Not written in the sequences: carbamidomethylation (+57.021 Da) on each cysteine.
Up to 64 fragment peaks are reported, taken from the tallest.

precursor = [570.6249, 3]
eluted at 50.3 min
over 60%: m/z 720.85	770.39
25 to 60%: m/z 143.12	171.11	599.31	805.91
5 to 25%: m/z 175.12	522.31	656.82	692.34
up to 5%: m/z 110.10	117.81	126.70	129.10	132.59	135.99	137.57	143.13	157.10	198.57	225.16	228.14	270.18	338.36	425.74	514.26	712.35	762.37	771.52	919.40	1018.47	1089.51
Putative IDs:
1) VAVGADAFERGDFSLR (99%)
PTMs: none
Molecular formula: C75H116N22O24
Theoretical neutral mass: 1708.8533 Da
Precursor mass error: -0.2 ppm
Matched intensity: 91%
From protein: Matrix remodeling-associated protein 8 (MXRA8, Q9BRK3)
Location: 243-258
Protein's organism: Homo sapiens
Precursor neutral mass: 1708.853 Da
Order taken from the database: A7-E9, R10-D12, F13-L15
Matched peaks: 770.39 -> y14++, 720.85 -> y13++, 805.91 -> y15++, 171.11 -> b2, 599.31 -> y10++, 143.12 -> a2, 692.34 -> y12++, 522.31 -> y4, 656.82 -> y11++, 175.12 -> y1, 712.35 -> y13-NH3++, 228.14 -> AVG internal, 425.74 -> y7++, 157.10 -> VG internal, 270.18 -> b3, 129.10 -> VG-CO internal

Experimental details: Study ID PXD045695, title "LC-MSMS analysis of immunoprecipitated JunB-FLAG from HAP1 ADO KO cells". The sample analysed here came from Homo sapiens. Experimental condition: strain: HAP1; material: cells; genotype: ADO knockout, transfected with JUNB-FLAG plasmid; health: chronic myelogenous leukemia derived cell line; treatment: non-targeting control siRNA; dose: 25 nM siRNA; medium: IMDM; extract: JUNB-FLAG immunoprecipitation (Flag-Trap), Arg-C digest. Data were collected with HCD fragmentation on Orbitrap Eclipse.